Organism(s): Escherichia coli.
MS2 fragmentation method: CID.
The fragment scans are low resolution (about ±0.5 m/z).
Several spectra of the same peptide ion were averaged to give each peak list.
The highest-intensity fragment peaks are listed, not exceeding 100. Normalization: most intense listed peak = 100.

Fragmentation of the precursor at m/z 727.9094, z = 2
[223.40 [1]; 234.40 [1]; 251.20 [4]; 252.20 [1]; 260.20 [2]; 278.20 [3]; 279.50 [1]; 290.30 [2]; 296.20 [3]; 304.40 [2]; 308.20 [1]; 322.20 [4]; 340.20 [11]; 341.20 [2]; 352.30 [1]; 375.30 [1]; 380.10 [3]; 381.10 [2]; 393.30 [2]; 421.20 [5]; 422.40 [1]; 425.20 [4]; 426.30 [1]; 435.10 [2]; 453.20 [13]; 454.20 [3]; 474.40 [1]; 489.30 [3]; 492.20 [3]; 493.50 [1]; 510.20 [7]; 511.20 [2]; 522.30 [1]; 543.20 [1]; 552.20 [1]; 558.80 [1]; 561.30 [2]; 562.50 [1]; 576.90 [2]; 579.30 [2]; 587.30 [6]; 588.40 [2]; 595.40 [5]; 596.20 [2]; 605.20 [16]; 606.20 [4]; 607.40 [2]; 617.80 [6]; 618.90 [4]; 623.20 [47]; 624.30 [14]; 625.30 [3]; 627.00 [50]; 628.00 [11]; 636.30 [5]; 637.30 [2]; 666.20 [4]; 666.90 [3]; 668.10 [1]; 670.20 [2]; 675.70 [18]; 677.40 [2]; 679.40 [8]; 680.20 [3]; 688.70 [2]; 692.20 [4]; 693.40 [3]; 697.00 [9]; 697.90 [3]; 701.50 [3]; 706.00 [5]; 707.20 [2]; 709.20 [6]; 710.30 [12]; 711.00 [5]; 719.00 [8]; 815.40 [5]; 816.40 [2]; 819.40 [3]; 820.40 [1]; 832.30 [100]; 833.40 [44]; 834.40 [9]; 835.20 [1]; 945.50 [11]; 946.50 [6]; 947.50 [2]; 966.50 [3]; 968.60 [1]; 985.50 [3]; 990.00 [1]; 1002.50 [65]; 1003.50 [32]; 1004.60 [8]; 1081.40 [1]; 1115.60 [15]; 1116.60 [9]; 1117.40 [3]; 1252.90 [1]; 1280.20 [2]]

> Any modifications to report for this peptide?
The answer is no.

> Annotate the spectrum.
489.30	y4
636.30	y5 +F
832.30	y7 +PV
945.50	y8 +L
1002.50	y9 +G
1115.60	y10 +L
627.00	y11 2+ +H
677.40	y12 2+ +T
340.20	b3 +TTH
453.20	b4 +L
510.20	b5 +G
623.20	b6 +L
819.40	b8 +PV
966.50	b9 +F
815.40	y7-NH3
985.50	y9-NH3
322.20	b3-H2O
492.20	b5-H2O
605.20	b6-H2O
425.20	a4
595.40	a6
719.00	precursor-H2O 2+
454.20	b4 isotope
511.20	b5 isotope
606.20	b6-H2O isotope
624.30	b6 isotope
637.30	y5 isotope
816.40	y7-NH3 isotope
820.40	b8 isotope
833.40	y7 isotope
946.50	y8 isotope
1003.50	y9 isotope
1116.60	y10 isotope

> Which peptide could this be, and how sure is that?
TTHLGLPVFNTVR
Assignment confidence: 0.99

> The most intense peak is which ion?
For m/z 832.30, the assignment is y7: the last 7 residues (PVFNTVR), charge 1+.

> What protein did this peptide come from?
Succinate--CoA ligase [ADP-forming] subunit alpha (sucD, P0AGE9), residues 46 to 58.

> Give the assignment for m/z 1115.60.
The peak at m/z 1115.60 is y10: the last 10 residues (LGLPVFNTVR), charge 1+.